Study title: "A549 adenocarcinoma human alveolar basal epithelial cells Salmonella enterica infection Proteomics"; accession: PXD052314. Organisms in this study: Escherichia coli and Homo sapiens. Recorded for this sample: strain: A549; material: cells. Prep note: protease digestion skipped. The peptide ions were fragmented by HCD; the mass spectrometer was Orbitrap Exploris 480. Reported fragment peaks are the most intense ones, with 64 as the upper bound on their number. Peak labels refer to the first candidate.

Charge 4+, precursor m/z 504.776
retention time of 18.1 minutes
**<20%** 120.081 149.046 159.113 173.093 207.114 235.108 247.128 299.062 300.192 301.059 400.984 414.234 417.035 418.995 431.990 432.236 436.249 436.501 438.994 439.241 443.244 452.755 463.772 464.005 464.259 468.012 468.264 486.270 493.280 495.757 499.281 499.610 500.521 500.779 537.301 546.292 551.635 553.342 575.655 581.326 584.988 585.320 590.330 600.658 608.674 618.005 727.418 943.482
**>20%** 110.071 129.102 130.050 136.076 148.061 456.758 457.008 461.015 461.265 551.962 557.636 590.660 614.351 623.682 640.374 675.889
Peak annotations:
148.061	y1
247.128	y2
537.301	y9²⁺
727.418	b6
943.482	b8
557.636	b14³⁺
590.660	b15³⁺
623.682	b16³⁺
130.050	y1-H2O
500.521	prec-NH3⁴⁺
414.234	int AKDV
Proposed sequence: KARLEETDRRTAKDVVE
Reliability: probable
Could also be: none close
Cleavages seen: 5 of 16; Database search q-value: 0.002; Source protein: Glutamine--tRNA ligase (QARS1, P47897); Location: 193-209; Protein's organism: Homo sapiens